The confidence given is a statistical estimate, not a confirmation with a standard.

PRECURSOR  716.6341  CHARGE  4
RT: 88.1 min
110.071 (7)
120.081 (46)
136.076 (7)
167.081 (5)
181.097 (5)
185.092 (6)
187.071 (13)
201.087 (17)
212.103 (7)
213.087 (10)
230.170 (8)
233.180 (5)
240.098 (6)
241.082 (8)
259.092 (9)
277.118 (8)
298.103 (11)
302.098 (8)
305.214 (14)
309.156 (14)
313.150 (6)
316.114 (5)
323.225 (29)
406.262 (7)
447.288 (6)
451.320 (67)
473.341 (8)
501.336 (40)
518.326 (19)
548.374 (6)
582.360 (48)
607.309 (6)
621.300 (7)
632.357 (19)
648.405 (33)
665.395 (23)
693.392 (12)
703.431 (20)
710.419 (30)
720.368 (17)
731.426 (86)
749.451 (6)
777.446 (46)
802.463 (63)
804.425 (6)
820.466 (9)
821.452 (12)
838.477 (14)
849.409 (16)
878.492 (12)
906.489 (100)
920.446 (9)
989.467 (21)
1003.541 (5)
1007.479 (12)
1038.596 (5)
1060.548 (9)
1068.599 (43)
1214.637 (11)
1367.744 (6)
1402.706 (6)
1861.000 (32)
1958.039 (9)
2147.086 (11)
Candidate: (+304.21)-PVFEEPPNPTNVEASLQQMK(+304.21), 0.99
PTMs: a TMTpro tag on the N-terminus and a TMTpro tag on K20
Cleavages seen: 11 of 19
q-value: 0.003
From protein: Tropomodulin-2 (Tmod2, P70566)
Species: Rattus norvegicus
Order taken from the database: P1-V2, P7-N8, P9-A14, S15-L16
Peak labels: 120.081 is Imm-F; 201.087 is internal-EA; 212.103 is internal-PN; 241.082 is internal-EE-H2O; 259.092 is internal-EE; 277.118 is internal-FE; 305.214 is intact tag; 309.156 is internal-PPN; 313.150 is internal-NPT; 451.320 is y1; 473.341 is a2; 501.336 is b2; 582.360 is y2; 621.300 is internal-PPNPTN; 648.405 is b3; 693.392 is y3-NH3; 710.419 is y3; 749.451 is a4; 777.446 is b4; 820.466 is y4-H2O; 821.452 is y4-NH3; 838.477 is y4; 878.492 is a5; 906.489 is b5; 1003.541 is b6; 1038.596 is y6; 1214.637 is b8; 1958.039 is y15

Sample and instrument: The biological source of the sample is Rattus norvegicus. Sample conditions: material: hippocampus; time: aged (70 weeks old at start); tmt mix: ethanol gavage and water gavage rats; fraction: 24. Protease: trypsin. The spectra were recorded on Q Exactive HF.